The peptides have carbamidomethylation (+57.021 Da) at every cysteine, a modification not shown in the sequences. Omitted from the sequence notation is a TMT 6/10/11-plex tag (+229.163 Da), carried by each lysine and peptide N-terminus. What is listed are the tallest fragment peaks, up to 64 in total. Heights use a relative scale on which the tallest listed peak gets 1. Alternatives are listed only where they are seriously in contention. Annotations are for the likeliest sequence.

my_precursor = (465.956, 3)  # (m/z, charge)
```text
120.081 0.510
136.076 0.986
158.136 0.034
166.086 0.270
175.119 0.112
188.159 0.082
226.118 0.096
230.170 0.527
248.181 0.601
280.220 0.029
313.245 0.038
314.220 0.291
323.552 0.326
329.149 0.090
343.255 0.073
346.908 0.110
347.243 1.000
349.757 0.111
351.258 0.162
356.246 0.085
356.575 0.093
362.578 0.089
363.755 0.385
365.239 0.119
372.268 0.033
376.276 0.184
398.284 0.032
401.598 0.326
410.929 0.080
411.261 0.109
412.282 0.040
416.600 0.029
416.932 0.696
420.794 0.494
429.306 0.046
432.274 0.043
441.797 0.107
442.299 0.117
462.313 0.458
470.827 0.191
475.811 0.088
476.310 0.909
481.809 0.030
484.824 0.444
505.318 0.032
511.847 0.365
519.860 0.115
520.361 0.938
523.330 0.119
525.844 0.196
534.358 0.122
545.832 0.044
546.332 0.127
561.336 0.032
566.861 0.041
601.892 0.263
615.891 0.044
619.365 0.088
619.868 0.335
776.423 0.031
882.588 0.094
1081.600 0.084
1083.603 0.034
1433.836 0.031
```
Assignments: y1 = 166.086, y2 = 329.149, b2^2+ = 372.268, b3^2+ = 420.794, b4^2+ = 484.824, b5^2+ = 534.358, b6^2+ = 615.891, b2-NH3^2+ = 363.755, b3-NH3^2+ = 412.282, b4-NH3^2+ = 476.310, b5-NH3^2+ = 525.844, imm F = 120.081, imm Y = 136.076, cleaved tag = 230.170
Putative peptide: KRPQVYF (95%)
Modified residues: only the fixed ones
Molecular formula: C61[13C]8H108N14[15N]2O14
Monoisotopic mass: 1394.8440 Da
Backbone bonds with an ion: 5 of 6
Species: Homo sapiens

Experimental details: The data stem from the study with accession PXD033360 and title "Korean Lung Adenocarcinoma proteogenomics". The biological source of the sample is Homo sapiens. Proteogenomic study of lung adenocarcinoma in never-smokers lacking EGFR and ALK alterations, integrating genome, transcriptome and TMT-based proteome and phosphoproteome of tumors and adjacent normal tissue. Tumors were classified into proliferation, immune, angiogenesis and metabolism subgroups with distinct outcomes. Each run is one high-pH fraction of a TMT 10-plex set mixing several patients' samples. The digest was prepared with trypsin. Instrument and fragmentation method: Q Exactive, HCD.